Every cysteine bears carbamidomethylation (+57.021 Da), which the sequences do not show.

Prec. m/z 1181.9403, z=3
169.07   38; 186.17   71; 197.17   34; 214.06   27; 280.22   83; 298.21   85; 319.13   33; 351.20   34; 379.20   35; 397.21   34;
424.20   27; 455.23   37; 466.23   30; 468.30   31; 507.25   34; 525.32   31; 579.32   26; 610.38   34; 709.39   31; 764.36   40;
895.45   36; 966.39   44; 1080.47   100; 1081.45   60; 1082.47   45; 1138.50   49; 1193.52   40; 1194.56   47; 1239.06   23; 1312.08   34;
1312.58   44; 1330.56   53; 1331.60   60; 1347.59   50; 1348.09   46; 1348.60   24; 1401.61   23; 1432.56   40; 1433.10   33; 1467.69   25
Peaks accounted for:
- y3+ +GSR, 319.13
- y4+ +F, 466.23
- y5+ +L, 579.32
- y7+ +NA, 764.36
- y8+ +M, 895.45
- y9+ +A, 966.39
- y10+ +N, 1080.47
- y11+ +L, 1193.52
- y12+ +H, 1330.56
- y13+ +A, 1401.61
- y22++, 1138.50
- y25++ +FLS, 1312.08
- y26++ +A, 1347.59
- y28++ +GI, 1432.56
- y29++ +A, 1467.69
- b2+ +NV, 214.06
- b6+, 610.38
- a2+, 186.17
- y10+ 13C, 1081.45
Peptide: NVPVTVAGIAFLSGGQSIEQSSAHLNAMNALFGSR
Probability correct: 0.98
Error: +1.4 ppm | Bonds covered: 16 of 34 | Source protein: Probable fructose-bisphosphate aldolase class 1 (Tery_1687, Q114W6) | Measured neutral mass: 3542.799 Da | Order taken from the database: N1-V2, P3-V6, G8-I9, F11-S13, G14-S22, N29-A30, G33-R35

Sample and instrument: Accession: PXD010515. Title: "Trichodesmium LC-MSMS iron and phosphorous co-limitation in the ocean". The sample material stems from Trichodesmium erythraeum IMS101. Enzyme: trypsin. Acquisition was done on Orbitrap Fusion. Fragments were measured at unit resolution, so match them within 0.5 m/z.